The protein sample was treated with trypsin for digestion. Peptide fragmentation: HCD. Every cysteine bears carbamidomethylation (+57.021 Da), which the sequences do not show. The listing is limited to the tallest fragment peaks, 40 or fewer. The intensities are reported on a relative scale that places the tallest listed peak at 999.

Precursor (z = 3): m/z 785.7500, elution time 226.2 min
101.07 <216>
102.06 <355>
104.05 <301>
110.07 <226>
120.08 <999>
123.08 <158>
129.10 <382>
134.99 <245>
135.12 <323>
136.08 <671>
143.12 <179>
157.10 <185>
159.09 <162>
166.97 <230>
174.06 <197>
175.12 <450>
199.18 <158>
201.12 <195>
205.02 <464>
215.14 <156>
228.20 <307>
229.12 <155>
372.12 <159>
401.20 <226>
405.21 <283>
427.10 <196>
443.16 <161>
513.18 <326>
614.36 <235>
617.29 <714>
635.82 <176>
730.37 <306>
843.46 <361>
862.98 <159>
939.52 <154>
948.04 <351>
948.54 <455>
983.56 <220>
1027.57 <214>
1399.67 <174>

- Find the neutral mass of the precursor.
  M = (m/z − 1.00728) × 3 = 2354.228 Da.

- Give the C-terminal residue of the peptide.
  The residue is arginine (R).

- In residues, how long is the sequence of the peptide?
  The peptide has 20 residues.

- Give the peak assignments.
  175.12 -> y1, 405.21 -> y3, 617.29 -> y5, 730.37 -> y6, 843.46 -> y7, 862.98 -> y14^2, 948.04 -> y16^2, 983.56 -> y17^2, 174.06 -> b1, 635.82 -> b11^2, 939.52 -> y8-NH3, 372.12 -> b3-H2O, 443.16 -> b4-H2O, 101.07 -> immonium Q, 102.06 -> immonium E, 104.05 -> immonium M, 948.54 -> y16^2 13C

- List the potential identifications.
  (ac)-MESAGLEQLLRELLLPDTER (secure, 99%)

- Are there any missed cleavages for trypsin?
  1 altogether: after R11.

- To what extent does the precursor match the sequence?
  The error is +5.5 ppm, given a calculated m/z of 785.7457.

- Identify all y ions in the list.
  y1, y3, y5, y6, y7, y14, y16 and y17.